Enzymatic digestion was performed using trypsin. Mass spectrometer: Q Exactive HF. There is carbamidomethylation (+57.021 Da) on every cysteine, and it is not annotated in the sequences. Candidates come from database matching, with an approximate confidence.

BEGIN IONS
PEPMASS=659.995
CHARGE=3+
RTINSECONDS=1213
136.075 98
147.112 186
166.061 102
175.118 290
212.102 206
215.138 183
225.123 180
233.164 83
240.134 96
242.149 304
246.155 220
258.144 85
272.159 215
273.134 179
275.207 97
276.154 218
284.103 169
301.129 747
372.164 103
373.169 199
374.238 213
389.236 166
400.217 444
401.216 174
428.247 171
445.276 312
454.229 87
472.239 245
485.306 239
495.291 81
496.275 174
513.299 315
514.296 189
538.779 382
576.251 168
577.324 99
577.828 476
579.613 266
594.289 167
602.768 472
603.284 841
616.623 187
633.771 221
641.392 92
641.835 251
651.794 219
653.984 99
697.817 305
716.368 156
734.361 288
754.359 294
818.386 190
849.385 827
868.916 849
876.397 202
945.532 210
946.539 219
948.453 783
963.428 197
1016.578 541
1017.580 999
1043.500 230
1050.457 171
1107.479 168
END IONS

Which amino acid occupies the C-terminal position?
The residue is arginine (R).

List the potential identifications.
LQTQIKDCTRETEEAR
Conf.: 99%

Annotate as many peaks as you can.
868.916 y14++ | 697.817 y11++ | 242.149 b2 | 754.359 y12++ | 175.118 y1 | 579.613 y14+++ | 633.771 y10++ | 246.155 y2 | 818.386 y13++ | 225.123 b2-NH3 | 576.251 y9++ | 653.984 p-H2O+++ | 454.229 b4-NH3